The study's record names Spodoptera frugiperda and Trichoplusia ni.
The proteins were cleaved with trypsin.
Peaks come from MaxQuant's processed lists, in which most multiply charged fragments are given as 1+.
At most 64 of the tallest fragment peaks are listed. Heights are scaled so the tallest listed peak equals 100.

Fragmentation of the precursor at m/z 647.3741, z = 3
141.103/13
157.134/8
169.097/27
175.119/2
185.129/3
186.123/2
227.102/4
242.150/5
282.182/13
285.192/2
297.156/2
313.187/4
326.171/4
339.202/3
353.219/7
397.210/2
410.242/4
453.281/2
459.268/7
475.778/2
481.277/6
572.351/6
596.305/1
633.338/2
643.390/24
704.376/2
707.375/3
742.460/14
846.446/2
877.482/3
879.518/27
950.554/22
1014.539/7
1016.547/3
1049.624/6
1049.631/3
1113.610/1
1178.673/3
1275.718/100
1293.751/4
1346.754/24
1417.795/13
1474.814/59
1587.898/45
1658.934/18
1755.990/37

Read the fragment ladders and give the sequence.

The 3+ precursor at m/z 647.3741 corresponds to a neutral mass of 1939.100 Da.

Reading from the C-terminal end, the y series starts at water plus a proton (19.018):
y1 175.119: +156.101 = R
y? 459.268: +284.149 = possibly Q + R (order not shown)
y? 572.351: +113.083 = L/I
y? 643.390: +71.039 = A
y? 742.460: +99.070 = V
y? 879.518: +137.058 = H
y? 950.554: +71.036 = A
y? 1049.624: +99.070 = V
y? 1178.673: +129.049 = E
y? 1275.718: +97.045 = P
y? 1346.754: +71.036 = A
y? 1417.795: +71.041 = A
y? 1474.814: +57.019 = G
y? 1587.898: +113.084 = L/I
y? 1658.934: +71.036 = A
y? 1755.990: +97.056 = P
MH+ exceeds the last y ion by 184.12, corresponding to possibly A + L/I (order not shown)

b series | from N-terminus | start H+ (1.007):
b2 185.129: +184.122 = possibly A + L/I (order not shown)
b3 282.182: +97.053 = P
b4 353.219: +71.037 = A

What the steps support is <184.122>PALGAAPEVAHVAL<284.149>R; they leave the rest open. Any L could be I.

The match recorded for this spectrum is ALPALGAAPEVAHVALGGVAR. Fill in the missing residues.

184.122 = AL (calculated 184.121)
284.149 = GGVA (calculated 284.148)
Whole peptide: calculated 1939.100 Da, measured 1939.100.

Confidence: 99%
Assigned peaks: y(13) = 1275.718, y(16) = 1474.814, y(17) = 1587.898, y(19) = 1755.990, y(9) = 879.518, PA internal = 169.097, y(7) = 643.390, y(14) = 1346.754, y(10) = 950.554, y(18) = 1658.934, y(8) = 742.460, PA-CO internal = 141.103, b(3) = 282.182, y(15) = 1417.795, a(2) = 157.134, b(4) = 353.219, y(5) = 459.268, PALGAA internal = 481.277, y(11) = 1049.624, y(6) = 572.351, ALG internal = 242.150, PALGA internal = 410.242, PEV internal = 326.171, ALGA internal = 313.187, PE internal = 227.102, PALG internal = 339.202, b(2) = 185.129, y(12) = 1178.673, APEV internal = 397.210, PEVAHV internal = 633.338, GAAP internal = 297.156, y(1) = 175.119, y(10)++ = 475.778